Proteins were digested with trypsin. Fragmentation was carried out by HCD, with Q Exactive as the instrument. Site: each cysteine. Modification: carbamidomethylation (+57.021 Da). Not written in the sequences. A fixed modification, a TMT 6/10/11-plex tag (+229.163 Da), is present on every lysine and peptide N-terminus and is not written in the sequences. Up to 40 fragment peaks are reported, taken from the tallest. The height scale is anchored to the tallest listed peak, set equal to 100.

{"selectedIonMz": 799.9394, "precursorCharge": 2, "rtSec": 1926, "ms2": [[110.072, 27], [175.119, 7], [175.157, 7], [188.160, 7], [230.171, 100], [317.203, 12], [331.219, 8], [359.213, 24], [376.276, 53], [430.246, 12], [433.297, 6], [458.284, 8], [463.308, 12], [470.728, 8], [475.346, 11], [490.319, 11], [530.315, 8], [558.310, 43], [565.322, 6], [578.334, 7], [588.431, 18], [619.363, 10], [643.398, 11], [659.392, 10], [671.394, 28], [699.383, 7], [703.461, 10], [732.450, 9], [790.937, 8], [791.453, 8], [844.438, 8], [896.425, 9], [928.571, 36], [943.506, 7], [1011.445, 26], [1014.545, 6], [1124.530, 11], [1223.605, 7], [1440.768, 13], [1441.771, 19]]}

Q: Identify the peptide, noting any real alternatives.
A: SFTSEDDLVK
Posterior probability: 0.99

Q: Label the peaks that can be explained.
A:
  230.171 whole tag
  317.203 b1
  376.276 y1
  475.346 y2
  565.322 b3
  588.431 y3
  703.461 y4
  790.937 precursor-H2O^2+
  896.425 b6
  1011.445 b7
  1124.530 b8
  1223.605 b9
Likely co-fragmented peptide: EAQLPVIENK [z=2] - y2 490.319, b3 558.310, y3 619.363, b4 671.394, y4 732.450, y6 928.571